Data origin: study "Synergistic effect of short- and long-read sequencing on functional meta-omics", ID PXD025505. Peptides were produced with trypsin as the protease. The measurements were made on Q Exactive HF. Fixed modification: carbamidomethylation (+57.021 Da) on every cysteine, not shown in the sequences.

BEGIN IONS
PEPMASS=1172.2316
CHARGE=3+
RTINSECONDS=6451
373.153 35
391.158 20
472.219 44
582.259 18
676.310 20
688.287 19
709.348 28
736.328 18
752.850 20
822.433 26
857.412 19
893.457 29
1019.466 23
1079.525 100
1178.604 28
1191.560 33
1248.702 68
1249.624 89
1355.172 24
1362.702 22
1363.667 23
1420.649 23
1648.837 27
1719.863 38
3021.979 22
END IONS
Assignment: TGMTVADMDLVEANEAFAAQSIAVGEALGFDKDK, probability 0.90
PTMs: none; Calculated mass: 3513.6644 Da; Matched intensity: 62%; Measured neutral mass: 3513.673 Da; Order not fixed by the main ion series: T1-T4, V5-D7, M8-F17, A19-S21, G25-E26, G29-K34
Peaks accounted for: 373.153 b4-H2O, 391.158 b4, 472.219 b5-H2O, 676.310 b7, 709.348 y6, 822.433 y7, 893.457 y8, 1079.525 y10, 1178.604 y11, 1249.624 y12, 1362.702 y13, 1648.837 y16, 1719.863 y17